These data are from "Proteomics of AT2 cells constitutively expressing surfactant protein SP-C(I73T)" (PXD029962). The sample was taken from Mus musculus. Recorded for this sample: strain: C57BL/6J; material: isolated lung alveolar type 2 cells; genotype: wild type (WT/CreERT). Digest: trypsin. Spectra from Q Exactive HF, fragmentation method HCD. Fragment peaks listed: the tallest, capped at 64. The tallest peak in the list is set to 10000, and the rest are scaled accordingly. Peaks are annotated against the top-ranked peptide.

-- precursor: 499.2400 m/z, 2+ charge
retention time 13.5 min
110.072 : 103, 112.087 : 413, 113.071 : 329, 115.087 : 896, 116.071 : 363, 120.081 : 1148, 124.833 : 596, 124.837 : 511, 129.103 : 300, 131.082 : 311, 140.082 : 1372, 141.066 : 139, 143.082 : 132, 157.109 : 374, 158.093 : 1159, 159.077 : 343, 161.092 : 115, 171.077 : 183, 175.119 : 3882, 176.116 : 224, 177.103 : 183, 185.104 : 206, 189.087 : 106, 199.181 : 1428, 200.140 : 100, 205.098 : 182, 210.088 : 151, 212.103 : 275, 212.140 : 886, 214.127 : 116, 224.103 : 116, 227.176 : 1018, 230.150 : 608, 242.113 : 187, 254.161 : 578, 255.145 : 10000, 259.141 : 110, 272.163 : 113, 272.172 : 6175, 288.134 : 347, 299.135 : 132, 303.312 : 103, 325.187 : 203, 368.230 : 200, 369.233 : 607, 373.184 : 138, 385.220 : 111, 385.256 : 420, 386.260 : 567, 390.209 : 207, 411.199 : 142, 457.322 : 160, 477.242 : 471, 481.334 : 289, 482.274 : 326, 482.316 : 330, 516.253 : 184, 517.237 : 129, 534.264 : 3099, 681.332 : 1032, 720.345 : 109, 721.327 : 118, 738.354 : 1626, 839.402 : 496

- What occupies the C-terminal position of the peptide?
  The residue is arginine (R).

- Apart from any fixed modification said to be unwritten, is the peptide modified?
  None.

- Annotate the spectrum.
  175.119 = y1+ +R, 390.209 = y3+ +NT, 477.242 = y4+ +S, 534.264 = y5+ +G, 681.332 = y6+ +F, 738.354 = y7+ +G, 839.402 = y8+ +T, 159.077 = b2+ +AS, 157.109 = y1-H2O+, 158.093 = y1-NH3+, 259.141 = y2-NH3+, 373.184 = y3-NH3+, 516.253 = y5-H2O+, 517.237 = y5-NH3+, 720.345 = y7-H2O+, 721.327 = y7-NH3+, 411.199 = y8-H2O++, 141.066 = b2-H2O+, 242.113 = b3-H2O+, 299.135 = b4-H2O+, 131.082 = a2+, 112.087 = Imm-R-NH3, 120.081 = Imm-F

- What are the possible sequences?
  * ASTGFGSNTR	high

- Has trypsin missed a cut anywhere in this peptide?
  None were missed.

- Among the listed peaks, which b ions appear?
  b2.

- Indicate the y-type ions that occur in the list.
  y1, y3, y4, y5, y6, y7 and y8.

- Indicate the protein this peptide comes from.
  Claudin-18 (Cldn18, P56857), residues 230 to 239.